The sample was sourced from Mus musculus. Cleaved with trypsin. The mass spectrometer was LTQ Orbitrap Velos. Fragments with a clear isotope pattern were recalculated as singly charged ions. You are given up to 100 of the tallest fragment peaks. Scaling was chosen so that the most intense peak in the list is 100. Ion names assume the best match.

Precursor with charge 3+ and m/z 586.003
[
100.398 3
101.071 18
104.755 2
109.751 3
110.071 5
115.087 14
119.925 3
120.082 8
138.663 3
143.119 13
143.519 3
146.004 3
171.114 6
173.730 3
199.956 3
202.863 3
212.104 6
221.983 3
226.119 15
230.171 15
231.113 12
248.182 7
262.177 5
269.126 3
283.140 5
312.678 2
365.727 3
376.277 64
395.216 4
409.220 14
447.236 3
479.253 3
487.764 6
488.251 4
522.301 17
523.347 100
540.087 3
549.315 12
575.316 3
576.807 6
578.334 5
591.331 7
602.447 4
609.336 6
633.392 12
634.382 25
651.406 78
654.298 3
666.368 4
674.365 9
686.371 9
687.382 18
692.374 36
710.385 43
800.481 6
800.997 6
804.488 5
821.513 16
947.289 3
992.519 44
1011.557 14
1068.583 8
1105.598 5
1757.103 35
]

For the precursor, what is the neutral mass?
1754.987 Da; that is (m/z − 1.00728) times 3.

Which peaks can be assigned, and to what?
523.35 y2
651.41 y3
376.28 y1
992.52 b10
710.39 b7
692.37 b7-18
634.38 y3-17
101.07 immonium Q
522.30 b5
821.51 y5
226.12 internal PQ
230.17 intact tag
409.22 b4
143.12 a2
633.39 y3-18
120.08 immonium F
591.33 b6-18
609.34 b6
487.76 b10-18^2+
171.11 b2
262.18 y2^2+
110.07 immonium H
283.14 internal PQG
804.49 y5-17
1105.60 b11
488.25 b10-17^2+
395.22 b8-18^2+

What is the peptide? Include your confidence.
VATHLSTPQGLQFK(+229.16) (very strong, 99%)

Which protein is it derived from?
Tenascin-R (Tnr, Q8BYI9), residues 411 to 424.